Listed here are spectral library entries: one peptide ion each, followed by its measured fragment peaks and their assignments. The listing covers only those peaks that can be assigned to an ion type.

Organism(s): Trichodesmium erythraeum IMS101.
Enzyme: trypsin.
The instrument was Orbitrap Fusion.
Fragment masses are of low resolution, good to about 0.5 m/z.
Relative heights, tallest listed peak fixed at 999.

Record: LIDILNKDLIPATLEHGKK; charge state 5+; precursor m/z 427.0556
[147.05]=609 <y1>
[199.13]=867 <a2>
[227.07]=458 <b2>
[332.11]=541 <y3>
[342.09]=850 <b3>
[455.17]=340 <b4>
[469.16]=345 <y4>
[491.17]=780 <y9++>
[580.21]=312 <y5-H2O>
[711.35]=315 <y6>
[812.34]=999 <y7>
[883.36]=523 <y8>
[925.37]=631 <b8>
Confidence: 0.99

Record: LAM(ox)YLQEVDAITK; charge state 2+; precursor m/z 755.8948
[147.07]=381 <y1>
[157.07]=319 <a2>
[185.05]=593 <b2>
[230.10]=257 <y2-H2O>
[248.12]=632 <y2>
[332.10]=829 <b3>
[361.13]=387 <y3>
[432.22]=895 <y4>
[495.05]=259 <b4>
[547.26]=980 <y5>
[580.25]=321 <a5>
[646.25]=552 <y6>
[775.28]=999 <y7>
[885.38]=324 <y8-H2O>
[903.37]=818 <y8>
[904.33]=400 <y8 M+1>
[1016.47]=906 <y9>
[1017.47]=422 <y9 M+1>
[1179.48]=957 <y10>
[1180.54]=416 <y10 M+1>
Confidence: 0.99

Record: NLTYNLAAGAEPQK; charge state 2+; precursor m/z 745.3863
[129.06]=628 <y1-H2O>
[136.05]=426 <imm Y>
[200.04]=956 <a2>
[228.04]=383 <b2>
[329.08]=409 <b3>
[372.12]=999 <y3>
[373.14]=349 <y3 M+1>
[501.13]=411 <y4>
[572.21]=528 <y5>
[629.21]=376 <y6>
[700.31]=594 <y7>
[771.34]=713 <y8>
[998.56]=380 <y10>
Confidence: 0.99

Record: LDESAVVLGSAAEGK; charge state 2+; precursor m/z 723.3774
[201.06]=280 <a2>
[204.02]=155 <y2>
[229.05]=327 <b2>
[333.00]=261 <y3>
[358.10]=275 <b3>
[404.11]=321 <y4>
[427.10]=126 <b4-H2O>
[475.19]=140 <y5>
[562.33]=209 <y6>
[615.20]=132 <b6>
[619.26]=793 <y7>
[620.26]=236 <y7 M+1>
[732.34]=801 <y8>
[733.29]=427 <y8 M+1>
[831.36]=999 <y9>
[832.37]=346 <y9 M+1>
[930.39]=499 <y10>
[1001.46]=132 <y11>
[1088.50]=206 <y12>
Confidence: 0.99